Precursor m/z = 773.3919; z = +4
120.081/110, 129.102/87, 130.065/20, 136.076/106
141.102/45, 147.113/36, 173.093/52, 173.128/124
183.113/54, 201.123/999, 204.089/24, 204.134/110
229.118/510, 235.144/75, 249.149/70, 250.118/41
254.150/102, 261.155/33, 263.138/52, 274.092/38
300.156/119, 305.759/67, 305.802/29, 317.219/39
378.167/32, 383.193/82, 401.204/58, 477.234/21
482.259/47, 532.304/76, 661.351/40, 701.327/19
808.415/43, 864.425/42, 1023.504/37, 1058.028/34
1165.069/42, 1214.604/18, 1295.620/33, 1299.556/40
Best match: DLATVYVDVLK(cm)DSGRDYVSQFEGSALGK (0.35)
Observed mass: 3089.538 Da
Interpreted peaks:
120.081/110 <immonium F>, 129.102/87 <y1-H2O>, 130.065/20 <?>, 136.076/106 <immonium Y>
141.102/45 <?>, 147.113/36 <y1>, 173.093/52 <internal AT>, 173.128/124 <?>
183.113/54 <?>, 201.123/999 <a2>, 204.089/24 <?>, 204.134/110 <y2>
229.118/510 <b2>, 235.144/75 <internal VY-CO>, 249.149/70 <?>, 250.118/41 <?>
254.150/102 <?>, 261.155/33 <?>, 263.138/52 <internal VY>, 274.092/38 <?>
300.156/119 <b3>, 305.759/67 <?>, 305.802/29 <?>, 317.219/39 <y3>
378.167/32 <internal YVD>, 383.193/82 <b4-H2O>, 401.204/58 <b4>, 477.234/21 <internal VYVD>
482.259/47 <b5-H2O>, 532.304/76 <y6>, 661.351/40 <y7>, 701.327/19 <?>
808.415/43 <y8>, 864.425/42 <y23+++>, 1023.504/37 <y10>, 1058.028/34 <y19++>
1165.069/42 <y21++>, 1214.604/18 <y22++>, 1295.620/33 <?>, 1299.556/40 <?>

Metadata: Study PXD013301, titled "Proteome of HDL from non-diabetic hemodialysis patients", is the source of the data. The sample material stems from Homo sapiens. The sample: material: HDL from plasma; clinical group: hemodialysis, non-diabetic. Protease for the digest: trypsin. Measured on Q Exactive.